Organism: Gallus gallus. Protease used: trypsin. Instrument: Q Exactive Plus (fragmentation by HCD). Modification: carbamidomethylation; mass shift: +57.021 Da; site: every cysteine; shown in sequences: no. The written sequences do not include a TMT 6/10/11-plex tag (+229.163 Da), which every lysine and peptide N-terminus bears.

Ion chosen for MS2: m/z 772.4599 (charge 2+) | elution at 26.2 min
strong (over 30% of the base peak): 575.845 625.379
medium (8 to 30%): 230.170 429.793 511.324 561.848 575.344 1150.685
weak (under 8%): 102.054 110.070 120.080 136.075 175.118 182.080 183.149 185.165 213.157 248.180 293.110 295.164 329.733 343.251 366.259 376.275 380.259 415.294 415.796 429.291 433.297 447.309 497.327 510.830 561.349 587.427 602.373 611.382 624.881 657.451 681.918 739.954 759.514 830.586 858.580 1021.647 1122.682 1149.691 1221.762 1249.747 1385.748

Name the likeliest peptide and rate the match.
#1 KATVYEVIY (99%)

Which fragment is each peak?
182.080  y1
295.164  y2
587.427  b1
759.514  b3
858.580  b4
429.793  b4++
1021.647  b5
511.324  b5++
1150.685  b6
575.845  b6++
1249.747  b7
625.379  b7++
681.918  b8++
830.586  a4
1122.682  a6
1221.762  a7
185.165  int. VI-CO
213.157  int. VI
293.110  int. YE
102.054  E immonium
136.075  Y immonium
230.170  intact tag

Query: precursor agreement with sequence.
Calculation gives m/z 772.4604, hence an error of -0.7 ppm.

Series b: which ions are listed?
b1, b3, b4, b5, b6, b7 and b8.